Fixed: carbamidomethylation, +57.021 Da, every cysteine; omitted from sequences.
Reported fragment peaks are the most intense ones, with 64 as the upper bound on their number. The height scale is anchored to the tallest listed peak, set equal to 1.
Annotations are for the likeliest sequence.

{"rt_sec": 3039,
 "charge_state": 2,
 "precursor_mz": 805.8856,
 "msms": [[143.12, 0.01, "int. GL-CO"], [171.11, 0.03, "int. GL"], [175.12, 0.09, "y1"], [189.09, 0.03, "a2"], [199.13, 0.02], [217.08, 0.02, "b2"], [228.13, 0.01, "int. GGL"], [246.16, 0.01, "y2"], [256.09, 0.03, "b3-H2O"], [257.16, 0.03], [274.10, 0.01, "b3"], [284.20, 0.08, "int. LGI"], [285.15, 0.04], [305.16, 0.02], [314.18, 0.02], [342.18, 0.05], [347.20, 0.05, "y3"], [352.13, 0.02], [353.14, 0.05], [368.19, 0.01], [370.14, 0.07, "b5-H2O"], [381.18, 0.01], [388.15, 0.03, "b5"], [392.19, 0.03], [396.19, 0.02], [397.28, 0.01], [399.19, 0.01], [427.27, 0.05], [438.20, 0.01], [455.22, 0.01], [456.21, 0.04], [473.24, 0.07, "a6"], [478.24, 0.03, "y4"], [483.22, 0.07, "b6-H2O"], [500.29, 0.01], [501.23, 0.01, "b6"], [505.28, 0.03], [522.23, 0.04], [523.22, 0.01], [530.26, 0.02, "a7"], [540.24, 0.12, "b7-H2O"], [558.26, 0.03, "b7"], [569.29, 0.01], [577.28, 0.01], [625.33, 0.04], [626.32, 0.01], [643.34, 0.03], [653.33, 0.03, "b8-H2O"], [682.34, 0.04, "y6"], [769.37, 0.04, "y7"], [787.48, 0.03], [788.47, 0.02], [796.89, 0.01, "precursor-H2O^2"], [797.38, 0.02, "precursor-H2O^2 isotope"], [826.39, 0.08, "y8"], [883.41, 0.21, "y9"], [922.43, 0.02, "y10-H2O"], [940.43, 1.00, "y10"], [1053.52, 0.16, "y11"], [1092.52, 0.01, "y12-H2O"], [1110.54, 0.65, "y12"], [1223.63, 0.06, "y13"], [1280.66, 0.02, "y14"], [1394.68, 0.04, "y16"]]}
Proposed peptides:
* SEGGGLGIGGGSGFMTAR 99%
Mods: none
Elemental formula: C66H107N21O24S
Calculated monoisotopic mass: 1609.7519 Da
Error: +3.0 ppm
Intensity explained: 82%
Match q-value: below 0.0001
From protein: Protein-export membrane protein SecG (BruAb1_1143, Q57D02)
Protein positions: 25-42
Precursor neutral mass: 1609.757 Da

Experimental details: The sample was prepared from Brucella abortus. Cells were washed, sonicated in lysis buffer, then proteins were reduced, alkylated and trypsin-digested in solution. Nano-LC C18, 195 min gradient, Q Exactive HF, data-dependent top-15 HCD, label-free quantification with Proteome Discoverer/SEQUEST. Sample details: strain: 104-M; material: cells. Peptides were generated by digestion with trypsin.